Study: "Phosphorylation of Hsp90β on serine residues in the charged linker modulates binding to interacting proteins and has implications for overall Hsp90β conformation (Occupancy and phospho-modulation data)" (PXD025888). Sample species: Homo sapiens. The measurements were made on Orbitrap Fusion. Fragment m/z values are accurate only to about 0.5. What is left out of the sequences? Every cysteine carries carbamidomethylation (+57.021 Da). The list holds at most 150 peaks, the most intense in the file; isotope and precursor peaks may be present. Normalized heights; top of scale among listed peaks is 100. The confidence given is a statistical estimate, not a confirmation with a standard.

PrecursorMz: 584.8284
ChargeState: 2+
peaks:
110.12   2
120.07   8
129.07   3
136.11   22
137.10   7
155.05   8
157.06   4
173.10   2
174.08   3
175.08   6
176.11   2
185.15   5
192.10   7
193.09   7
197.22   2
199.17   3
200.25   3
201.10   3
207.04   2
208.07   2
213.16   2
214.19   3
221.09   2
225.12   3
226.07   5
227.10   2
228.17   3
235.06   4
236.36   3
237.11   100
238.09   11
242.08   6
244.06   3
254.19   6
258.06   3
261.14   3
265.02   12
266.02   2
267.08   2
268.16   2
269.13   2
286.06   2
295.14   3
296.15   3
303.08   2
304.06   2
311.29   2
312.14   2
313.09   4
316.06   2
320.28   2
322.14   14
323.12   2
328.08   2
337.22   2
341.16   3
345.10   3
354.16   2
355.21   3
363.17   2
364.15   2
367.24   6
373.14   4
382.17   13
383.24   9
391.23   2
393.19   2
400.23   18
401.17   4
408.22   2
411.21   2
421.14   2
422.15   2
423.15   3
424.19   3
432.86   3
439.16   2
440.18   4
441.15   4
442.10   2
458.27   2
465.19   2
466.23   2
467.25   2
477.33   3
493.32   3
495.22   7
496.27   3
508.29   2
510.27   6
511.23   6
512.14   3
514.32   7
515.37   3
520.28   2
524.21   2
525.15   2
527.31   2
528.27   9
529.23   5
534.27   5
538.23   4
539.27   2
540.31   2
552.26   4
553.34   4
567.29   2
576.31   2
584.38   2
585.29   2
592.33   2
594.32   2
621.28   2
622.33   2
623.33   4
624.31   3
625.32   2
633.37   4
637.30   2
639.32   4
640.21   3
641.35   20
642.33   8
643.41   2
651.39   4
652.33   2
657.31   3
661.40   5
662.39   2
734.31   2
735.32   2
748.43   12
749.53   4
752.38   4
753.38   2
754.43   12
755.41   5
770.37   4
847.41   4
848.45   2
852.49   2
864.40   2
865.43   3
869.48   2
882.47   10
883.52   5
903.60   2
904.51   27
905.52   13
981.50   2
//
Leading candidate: TYGVSFFLVK[Label:13C(6)15N(2)] (prob. 0.99)
Mods: a heavy SILAC label on K10; Backbone bonds with an ion: 8 of 9; Order not shown by the fragments: T1-Y2
Labelled peaks: immonium F 120.07, immonium Y 136.11, y1 155.05, a2 237.11, y2 254.19, b2 265.02, b3 322.14, y3 367.24, a4 393.19, b4 421.14, y4 514.32, y4 isotope 515.37, y5 661.40, y5 isotope 662.39, y6 748.43, y6 isotope 749.53, y8 904.51, y8 isotope 905.52